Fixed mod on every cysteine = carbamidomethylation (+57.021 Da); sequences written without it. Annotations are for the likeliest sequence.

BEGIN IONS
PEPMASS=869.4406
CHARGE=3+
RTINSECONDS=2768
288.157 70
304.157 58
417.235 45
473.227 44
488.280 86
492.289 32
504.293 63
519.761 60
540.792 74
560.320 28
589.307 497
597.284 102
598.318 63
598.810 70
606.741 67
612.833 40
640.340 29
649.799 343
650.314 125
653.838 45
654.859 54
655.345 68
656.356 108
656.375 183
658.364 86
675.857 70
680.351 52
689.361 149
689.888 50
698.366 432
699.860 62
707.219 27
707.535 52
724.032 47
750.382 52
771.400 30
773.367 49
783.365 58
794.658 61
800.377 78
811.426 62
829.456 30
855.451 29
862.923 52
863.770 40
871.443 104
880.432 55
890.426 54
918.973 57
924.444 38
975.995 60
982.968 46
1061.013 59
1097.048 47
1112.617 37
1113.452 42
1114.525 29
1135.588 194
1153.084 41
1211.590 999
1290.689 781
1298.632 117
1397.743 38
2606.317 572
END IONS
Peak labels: 304.157 [y2], 488.280 [y4], 656.375 [y6], 771.400 [y7], 1114.525 [y10], 1211.590 [y11], 1298.632 [y12], 811.426 [b8], 598.318 [b12^2], 654.859 [b13^2], 698.366 [b14^2], 975.995 [b19^2], 597.284 [y11-H2O^2], 504.293 [b5-CH4SO], 880.432 [b9-H2O], 589.307 [b12-H2O^2], 1290.689 [b13-H2O], 689.361 [b14-H2O^2], 863.770 [prec-NH3^3], 2606.317 [prec], 288.157 [internal-SLS]
Matches:
* IAM(ox)HVAATSPLSLSPDDLDPAAIER | 90%
Modified residues: oxidation on M3 | Theoretical neutral mass: 2605.3058 Da | Bond coverage: 9 of 24 | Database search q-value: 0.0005 | From protein: Elongation factor Ts (tsf, B8GWS2) | Precursor neutral mass: 2605.300 Da

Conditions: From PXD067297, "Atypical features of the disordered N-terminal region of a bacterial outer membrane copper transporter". Sample organism: Caulobacter vibrioides NA1000. Recorded for this sample: strain: NA1000; medium: PYE. Peptides were produced with trypsin as the protease. Instrument of acquisition: timsTOF Pro.